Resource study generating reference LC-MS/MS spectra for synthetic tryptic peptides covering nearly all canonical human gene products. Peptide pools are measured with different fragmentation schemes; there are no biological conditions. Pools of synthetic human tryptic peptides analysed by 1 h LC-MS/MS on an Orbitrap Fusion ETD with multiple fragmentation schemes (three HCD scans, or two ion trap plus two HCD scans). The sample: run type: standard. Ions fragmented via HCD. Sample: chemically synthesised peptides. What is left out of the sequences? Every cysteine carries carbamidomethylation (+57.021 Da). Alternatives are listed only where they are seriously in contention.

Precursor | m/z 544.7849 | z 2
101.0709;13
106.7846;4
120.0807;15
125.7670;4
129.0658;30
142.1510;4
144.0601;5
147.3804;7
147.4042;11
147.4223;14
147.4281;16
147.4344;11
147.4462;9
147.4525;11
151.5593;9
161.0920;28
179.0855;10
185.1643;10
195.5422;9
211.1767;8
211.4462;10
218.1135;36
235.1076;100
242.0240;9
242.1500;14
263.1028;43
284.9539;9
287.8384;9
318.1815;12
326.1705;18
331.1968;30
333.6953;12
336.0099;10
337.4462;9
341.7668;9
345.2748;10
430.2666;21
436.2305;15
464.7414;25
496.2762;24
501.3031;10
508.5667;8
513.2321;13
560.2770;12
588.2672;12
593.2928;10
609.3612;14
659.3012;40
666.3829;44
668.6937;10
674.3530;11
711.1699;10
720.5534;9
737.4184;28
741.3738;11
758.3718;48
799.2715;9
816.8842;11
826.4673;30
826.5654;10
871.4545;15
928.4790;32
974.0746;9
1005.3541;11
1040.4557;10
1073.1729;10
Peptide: DFPDLAVLGAA
Probability: 99%
Modifications: none
Formula: C50H77N11O16
Precursor mass error: +0.2 ppm
Measured neutral mass: 1087.555 Da
Residues the ladder does not order: D1-F2, P3-L5
Matched peaks:
* 161.09 = y2
* 218.11 = y3
* 331.20 = y4
* 430.27 = y5
* 501.30 = y6
* 826.47 = y9
* 263.10 = b2
* 588.27 = b5
* 659.30 = b6
* 758.37 = b7
* 871.45 = b8
* 928.48 = b9
* 235.11 = a2
* 101.07 = int GA-CO
* 129.07 = int GA
* 242.15 = int LGA
* 326.17 = int PDL
* 496.28 = int PDLAV
* 609.36 = int PDLAVL
* 120.08 = immonium F